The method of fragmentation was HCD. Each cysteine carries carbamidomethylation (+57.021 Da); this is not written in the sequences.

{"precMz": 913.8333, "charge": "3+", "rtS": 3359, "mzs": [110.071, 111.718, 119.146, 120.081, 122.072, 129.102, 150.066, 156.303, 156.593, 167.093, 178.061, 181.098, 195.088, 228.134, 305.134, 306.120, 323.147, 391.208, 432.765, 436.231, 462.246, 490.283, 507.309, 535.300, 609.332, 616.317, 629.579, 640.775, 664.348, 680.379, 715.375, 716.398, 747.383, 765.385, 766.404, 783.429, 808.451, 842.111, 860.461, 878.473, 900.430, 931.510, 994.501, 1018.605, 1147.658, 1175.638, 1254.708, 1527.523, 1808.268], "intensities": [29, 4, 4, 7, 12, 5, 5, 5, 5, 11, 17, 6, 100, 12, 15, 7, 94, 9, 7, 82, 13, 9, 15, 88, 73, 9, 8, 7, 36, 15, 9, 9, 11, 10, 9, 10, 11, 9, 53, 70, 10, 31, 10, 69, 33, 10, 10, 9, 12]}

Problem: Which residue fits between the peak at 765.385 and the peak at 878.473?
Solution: The match is leucine or isoleucine (L/I): gap 113.088, residue mass 113.084.

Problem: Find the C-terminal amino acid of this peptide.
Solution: The residue is leucine or isoleucine (L/I).

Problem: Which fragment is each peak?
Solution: 228.134 is y4++; 609.332 is y6 +PG; 680.379 is y7 +A; 1018.605 is y10 +PLK; 1147.658 is y11 +E; 931.510 is y18++; 195.088 is b2 +GH; 323.147 is b3 +Q; 436.231 is b4 +L; 535.300 is b5 +V; 664.348 is b6 +E; 765.385 is b7 +T; 878.473 is b8 +L; 1175.638 is b11 +PTV; 747.383 is b14++ +GFN; 305.134 is b3-H2O; 306.120 is b3-NH3; 860.461 is b8-H2O; 167.093 is a2; 391.208 is internal-PGHV; 110.071 is imm(H); 120.081 is imm(F)

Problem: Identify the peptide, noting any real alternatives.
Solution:
  GHQLVETLPTVGFNVEPLKAPGHVSL 99%

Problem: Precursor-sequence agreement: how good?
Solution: Theoretical m/z = 913.8325, thus error = +0.9 ppm.